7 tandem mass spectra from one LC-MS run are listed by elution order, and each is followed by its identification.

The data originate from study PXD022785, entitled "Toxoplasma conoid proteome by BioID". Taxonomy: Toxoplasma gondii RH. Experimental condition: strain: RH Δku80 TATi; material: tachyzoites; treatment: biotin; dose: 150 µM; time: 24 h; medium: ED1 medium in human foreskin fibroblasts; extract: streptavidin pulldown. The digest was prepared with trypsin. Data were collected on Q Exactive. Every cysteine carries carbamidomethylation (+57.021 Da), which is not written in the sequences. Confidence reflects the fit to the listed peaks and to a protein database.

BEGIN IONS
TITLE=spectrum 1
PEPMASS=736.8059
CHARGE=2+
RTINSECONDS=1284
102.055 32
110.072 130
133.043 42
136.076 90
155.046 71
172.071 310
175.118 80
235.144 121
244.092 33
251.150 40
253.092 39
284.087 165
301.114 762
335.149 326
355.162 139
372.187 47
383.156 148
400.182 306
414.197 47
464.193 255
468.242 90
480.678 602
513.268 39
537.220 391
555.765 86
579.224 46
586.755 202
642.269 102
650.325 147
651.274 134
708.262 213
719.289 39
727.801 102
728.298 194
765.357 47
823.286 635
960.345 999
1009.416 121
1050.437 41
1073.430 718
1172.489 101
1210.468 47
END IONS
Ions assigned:
immonium E 102.055
immonium H 110.072
immonium C(cam) 133.043
b2-NH3 155.046
b2 172.071
y1 175.118
internal NE 244.092
internal LH 251.150
internal HD 253.092
b3-NH3 284.087
b3 301.114
y2 335.149
a4 372.187
b4-NH3 383.156
b4 400.182
y3 464.193
y7++ 480.678
b5 513.268
y8++ 537.220
y4 579.224
y9++ 586.755
y10-H2O++ 642.269
b6 650.325
y10++ 651.274
y5 708.262
parent-H2O++ 727.801
parent-NH3++ 728.298
b7 765.357
y6 823.286
y7 960.345
b9 1009.416
y8 1073.430
y9 1172.489
Candidates, best first:
1. GNEVLHDEDECR: 0.99
Modifications: only the fixed ones
Error: -1.7 ppm
Organism: Toxoplasma gondii

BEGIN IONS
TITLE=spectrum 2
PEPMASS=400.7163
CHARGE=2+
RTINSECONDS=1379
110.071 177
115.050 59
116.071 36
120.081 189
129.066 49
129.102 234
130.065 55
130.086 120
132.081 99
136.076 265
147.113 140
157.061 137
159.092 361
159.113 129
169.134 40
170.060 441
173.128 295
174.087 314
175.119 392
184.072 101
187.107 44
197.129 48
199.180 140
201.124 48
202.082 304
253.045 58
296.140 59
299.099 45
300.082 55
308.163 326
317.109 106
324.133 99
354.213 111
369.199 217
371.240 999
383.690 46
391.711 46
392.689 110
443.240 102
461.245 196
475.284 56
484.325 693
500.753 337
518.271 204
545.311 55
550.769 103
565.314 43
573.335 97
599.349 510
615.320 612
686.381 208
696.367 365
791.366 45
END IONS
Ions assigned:
a2 174.087
y1 175.119
b2-H2O 184.072
b2 202.082
b3-H2O 299.099
b3-NH3 300.082
b3 317.109
y3-NH3 354.213
y3 371.240
parent-H2O++ 391.711
y4 484.325
y5 599.349
y6 686.381
Candidates, best first:
1. NSDLPVR: 0.99
Modifications: none
Error: -1.0 ppm

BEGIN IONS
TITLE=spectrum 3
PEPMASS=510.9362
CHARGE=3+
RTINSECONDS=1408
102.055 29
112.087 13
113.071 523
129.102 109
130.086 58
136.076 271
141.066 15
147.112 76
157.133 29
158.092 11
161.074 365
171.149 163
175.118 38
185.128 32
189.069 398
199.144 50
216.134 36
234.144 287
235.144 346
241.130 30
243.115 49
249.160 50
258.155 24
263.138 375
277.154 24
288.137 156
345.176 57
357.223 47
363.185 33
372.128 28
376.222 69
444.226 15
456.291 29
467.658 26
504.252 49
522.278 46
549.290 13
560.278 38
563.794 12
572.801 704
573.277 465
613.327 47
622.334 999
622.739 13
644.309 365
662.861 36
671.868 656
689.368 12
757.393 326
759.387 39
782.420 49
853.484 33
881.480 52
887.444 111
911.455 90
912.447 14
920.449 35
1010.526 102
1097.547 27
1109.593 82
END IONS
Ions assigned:
immonium E 102.055
immonium R-NH3 112.087
y1-H2O 129.102
y1-NH3 130.086
y1 147.112
a2 161.074
internal VV-CO 171.149
b2 189.069
internal VV 199.144
y2-H2O 216.134
y2 234.144
internal TR 258.155
b3 288.137
y3-H2O 345.176
internal VTR 357.223
y3 363.185
y9++ 444.226
internal VVTR 456.291
y10++ 522.278
y5 549.290
y11-H2O++ 563.794
y11++ 572.801
y12-H2O++ 613.327
y12++ 622.334
y13-H2O++ 662.861
y13++ 671.868
y9 887.444
Candidates, best first:
1. GMVVTRPPSGSVESK: 0.99
Modifications: none
Error: -0.3 ppm
Organism: Toxoplasma gondii

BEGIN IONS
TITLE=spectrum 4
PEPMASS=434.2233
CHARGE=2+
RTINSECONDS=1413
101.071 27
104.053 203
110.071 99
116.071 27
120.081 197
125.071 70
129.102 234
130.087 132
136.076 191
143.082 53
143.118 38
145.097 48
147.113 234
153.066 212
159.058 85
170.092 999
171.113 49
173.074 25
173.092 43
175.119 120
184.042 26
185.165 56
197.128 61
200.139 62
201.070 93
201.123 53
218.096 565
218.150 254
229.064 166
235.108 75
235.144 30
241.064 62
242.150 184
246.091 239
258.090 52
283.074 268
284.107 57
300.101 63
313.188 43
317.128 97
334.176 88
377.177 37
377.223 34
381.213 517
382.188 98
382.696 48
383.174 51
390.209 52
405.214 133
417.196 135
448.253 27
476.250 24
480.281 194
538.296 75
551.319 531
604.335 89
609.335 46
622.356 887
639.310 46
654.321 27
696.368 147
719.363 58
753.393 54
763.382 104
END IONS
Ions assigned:
immonium M 104.053
y1-H2O 129.102
y1-NH3 130.087
immonium Y 136.076
internal AA 143.082
internal AV-CO 143.118
y1 147.113
internal AV 171.113
y2-H2O 200.139
y2-NH3 201.123
a2 218.096
y2 218.150
b2-NH3 229.064
internal YA 235.108
internal AAV 242.150
b2 246.091
b3-NH3 300.101
b3 317.128
internal AVY 334.176
y3 381.213
internal AAVY 405.214
y4 480.281
y5 551.319
y6 622.356
y7 753.393
Candidates, best first:
1. NMAAVYAK: 0.99
Modifications: none
Error: +0.0 ppm
Organism: Toxoplasma gondii

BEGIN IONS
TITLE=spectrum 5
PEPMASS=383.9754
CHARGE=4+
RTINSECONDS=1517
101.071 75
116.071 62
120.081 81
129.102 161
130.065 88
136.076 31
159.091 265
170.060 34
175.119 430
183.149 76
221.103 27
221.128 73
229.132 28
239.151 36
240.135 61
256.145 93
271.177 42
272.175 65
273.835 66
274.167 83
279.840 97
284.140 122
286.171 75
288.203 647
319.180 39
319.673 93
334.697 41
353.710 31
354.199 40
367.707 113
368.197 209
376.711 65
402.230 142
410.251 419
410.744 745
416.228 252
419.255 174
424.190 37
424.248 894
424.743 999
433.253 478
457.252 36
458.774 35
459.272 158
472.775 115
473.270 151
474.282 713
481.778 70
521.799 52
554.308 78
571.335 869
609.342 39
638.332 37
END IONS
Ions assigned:
a1 101.071
b2-H2O++ 120.081
immonium W 159.091
y1 175.119
y3-NH3++ 229.132
b2-H2O 239.151
b2-NH3 240.135
internal PW-CO 256.145
y2-NH3 271.177
internal PW 284.140
y4++ 286.171
y2 288.203
b5-H2O++ 319.180
b5-NH3++ 319.673
y5++ 334.697
b6-H2O++ 367.707
b6++ 376.711
b7-H2O++ 424.248
b7-NH3++ 424.743
b7++ 433.253
y3-NH3 457.252
b8-H2O++ 472.775
b8-NH3++ 473.270
y3 474.282
b8++ 481.778
y4-NH3 554.308
y4 571.335
b5-NH3 638.332
Candidates, best first:
1. QKQNRPIPPWIR: 0.99
Modifications: none
Error: -0.7 ppm

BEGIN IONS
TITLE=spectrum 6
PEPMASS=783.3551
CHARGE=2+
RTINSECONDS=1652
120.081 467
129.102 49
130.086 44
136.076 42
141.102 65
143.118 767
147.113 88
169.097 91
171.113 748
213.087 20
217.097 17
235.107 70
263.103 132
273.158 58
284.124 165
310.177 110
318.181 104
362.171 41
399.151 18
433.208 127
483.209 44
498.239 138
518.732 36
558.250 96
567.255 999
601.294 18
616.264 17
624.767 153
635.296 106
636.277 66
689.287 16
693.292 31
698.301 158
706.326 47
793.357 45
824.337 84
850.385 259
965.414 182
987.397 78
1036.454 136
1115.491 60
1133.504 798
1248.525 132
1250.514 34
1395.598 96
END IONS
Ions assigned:
immonium F 120.081
y1-H2O 129.102
y1-NH3 130.086
immonium Y 136.076
internal PA-CO 141.102
a2 143.118
y1 147.113
internal PA 169.097
b2 171.113
internal DP 213.087
internal FD-CO 235.107
internal FD 263.103
internal DPA 284.124
y2 310.177
b3 318.181
internal VFD 362.171
internal DPAD 399.151
b4 433.208
y9++ 483.209
y4 498.239
y10++ 518.732
y11-H2O++ 558.250
y11++ 567.255
b6 601.294
y12-NH3++ 616.264
y12++ 624.767
y5 635.296
y13-H2O++ 689.287
y13++ 698.301
y6 706.326
y7 793.357
y8 850.385
y9 965.414
y10 1036.454
y11-H2O 1115.491
y11 1133.504
y12 1248.525
y13 1395.598
Candidates, best first:
1. AVFDPADGSAHGMYK: 0.99
Modifications: none
Error: -1.5 ppm
Organism: Toxoplasma gondii

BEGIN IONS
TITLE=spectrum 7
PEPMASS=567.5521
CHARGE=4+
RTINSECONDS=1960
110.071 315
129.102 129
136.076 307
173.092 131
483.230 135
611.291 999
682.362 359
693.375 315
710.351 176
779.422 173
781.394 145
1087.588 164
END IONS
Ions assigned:
immonium H 110.071
y1-H2O 129.102
internal AT 173.092
b4 483.230
b6 611.291
a7 682.362
y12++ 693.375
b7 710.351
y14++ 779.422
b8 781.394
y9 1087.588
Candidates, best first:
1. RNPDAGVATAVQSVIQHQTFK: 0.90
Modifications: none
Error: -1.1 ppm